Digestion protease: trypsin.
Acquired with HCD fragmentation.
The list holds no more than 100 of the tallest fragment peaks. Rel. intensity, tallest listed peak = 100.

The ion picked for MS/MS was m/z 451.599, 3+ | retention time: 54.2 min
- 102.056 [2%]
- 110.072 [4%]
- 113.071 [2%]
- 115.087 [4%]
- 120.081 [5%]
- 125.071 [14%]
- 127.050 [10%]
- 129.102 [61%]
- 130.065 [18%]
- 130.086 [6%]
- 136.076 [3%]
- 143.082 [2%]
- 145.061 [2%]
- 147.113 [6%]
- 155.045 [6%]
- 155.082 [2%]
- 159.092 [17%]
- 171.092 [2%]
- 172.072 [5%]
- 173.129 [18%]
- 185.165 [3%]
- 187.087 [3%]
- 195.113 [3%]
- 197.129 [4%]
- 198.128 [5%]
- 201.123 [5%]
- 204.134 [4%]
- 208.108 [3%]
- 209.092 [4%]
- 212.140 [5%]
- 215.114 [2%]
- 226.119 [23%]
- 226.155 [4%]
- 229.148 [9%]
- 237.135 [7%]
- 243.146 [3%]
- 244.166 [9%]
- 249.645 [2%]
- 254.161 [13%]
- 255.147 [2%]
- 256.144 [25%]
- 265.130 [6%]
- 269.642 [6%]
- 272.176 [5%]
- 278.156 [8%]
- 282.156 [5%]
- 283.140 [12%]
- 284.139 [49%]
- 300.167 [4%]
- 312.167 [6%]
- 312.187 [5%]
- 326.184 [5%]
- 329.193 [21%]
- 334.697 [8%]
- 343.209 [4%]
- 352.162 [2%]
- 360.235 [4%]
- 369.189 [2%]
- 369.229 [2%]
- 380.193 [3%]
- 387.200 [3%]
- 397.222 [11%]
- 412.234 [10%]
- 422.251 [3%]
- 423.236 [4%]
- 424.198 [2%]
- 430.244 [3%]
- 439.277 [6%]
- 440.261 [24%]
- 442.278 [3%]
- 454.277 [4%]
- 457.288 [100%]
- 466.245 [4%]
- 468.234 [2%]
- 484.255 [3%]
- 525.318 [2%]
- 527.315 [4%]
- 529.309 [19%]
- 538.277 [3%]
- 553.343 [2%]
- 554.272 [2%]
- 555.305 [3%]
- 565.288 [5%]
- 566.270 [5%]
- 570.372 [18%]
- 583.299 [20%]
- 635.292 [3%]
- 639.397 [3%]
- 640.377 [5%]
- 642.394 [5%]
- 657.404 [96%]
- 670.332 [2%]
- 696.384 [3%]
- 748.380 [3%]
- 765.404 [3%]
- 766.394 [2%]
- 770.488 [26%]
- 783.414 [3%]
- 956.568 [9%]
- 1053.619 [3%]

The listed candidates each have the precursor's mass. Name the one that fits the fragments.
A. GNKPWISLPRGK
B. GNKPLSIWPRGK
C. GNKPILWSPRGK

GNKPWISLPRGK, labeled A. The b and y ion matches total 17 for A, 12 for B and 12 for C.

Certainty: 99%
Ion assignments:
129.10 → y1-H2O
130.09 → y1-NH3
147.11 → y1
155.05 → b2-NH3
159.09 → W immonium
172.07 → b2
173.13 → IS-CO internal
201.12 → IS internal
204.13 → y2
226.16 → KP internal
229.15 → y4^2
243.15 → NK internal
254.16 → PR internal
256.14 → PW-CO internal
282.16 → b3-H2O
283.14 → b3-NH3
284.14 → PW internal
300.17 → b3
343.21 → y3-NH3
360.24 → y3
380.19 → b4-NH3
387.20 → WIS internal
397.22 → b4
412.23 → KPW internal
439.28 → y4-H2O
440.26 → y4-NH3
454.28 → SLPR internal
457.29 → y4
484.26 → PWIS internal
525.32 → KPWI internal
527.32 → y9^2
553.34 → y5-NH3
555.31 → a5
565.29 → b5-H2O
566.27 → b5-NH3
570.37 → y5
583.30 → b5
639.40 → y6-H2O
640.38 → y6-NH3
657.40 → y6
696.38 → b6
765.40 → b7-H2O
766.39 → b7-NH3
770.49 → y7
783.41 → b7
956.57 → y8
1053.62 → y9